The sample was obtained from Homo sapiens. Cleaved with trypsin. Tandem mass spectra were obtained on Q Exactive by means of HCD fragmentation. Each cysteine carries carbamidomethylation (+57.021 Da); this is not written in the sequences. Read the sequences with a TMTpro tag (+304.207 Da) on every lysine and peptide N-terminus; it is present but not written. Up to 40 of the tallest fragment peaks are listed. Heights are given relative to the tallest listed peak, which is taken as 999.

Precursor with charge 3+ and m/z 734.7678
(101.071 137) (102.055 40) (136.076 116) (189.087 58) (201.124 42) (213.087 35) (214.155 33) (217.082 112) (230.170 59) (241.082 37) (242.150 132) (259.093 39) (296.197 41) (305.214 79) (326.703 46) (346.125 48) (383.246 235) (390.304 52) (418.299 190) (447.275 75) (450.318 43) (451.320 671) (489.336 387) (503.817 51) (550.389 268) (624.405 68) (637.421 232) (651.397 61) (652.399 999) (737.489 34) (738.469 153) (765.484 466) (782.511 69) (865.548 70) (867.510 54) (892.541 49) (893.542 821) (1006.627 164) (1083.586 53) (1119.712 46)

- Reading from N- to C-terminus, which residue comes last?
  Lysine (K).

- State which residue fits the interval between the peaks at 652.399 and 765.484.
  Difference 113.085, in line with leucine or isoleucine (L/I) (residue mass 113.084).

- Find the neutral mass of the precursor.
  Mass (neutral) 2201.282 Da, computed as (m/z − 1.00728) × 3.

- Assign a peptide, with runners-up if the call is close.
  LAYLQILSEETSVK [confident]

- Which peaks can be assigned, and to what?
  101.071 is immonium Q; 102.055 is immonium E; 136.076 is immonium Y; 189.087 is internal TS; 201.124 is internal LS; 214.155 is internal LQ-CO; 217.082 is internal SE; 241.082 is internal EE-H2O; 242.150 is internal LQ; 259.093 is internal EE; 305.214 is tag ion; 346.125 is internal SEE; 390.304 is a1; 418.299 is b1; 451.320 is y1; 489.336 is b2; 550.389 is y2; 624.405 is a3; 637.421 is y3; 652.399 is b3; 737.489 is a4; 738.469 is y4; 765.484 is b4; 865.548 is a5; 867.510 is y5; 893.542 is b5; 1006.627 is b6; 1083.586 is y7; 1119.712 is b7

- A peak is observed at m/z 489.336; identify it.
  Identity of m/z 489.336: b2 - the first 2 residues (LA), charge 1+.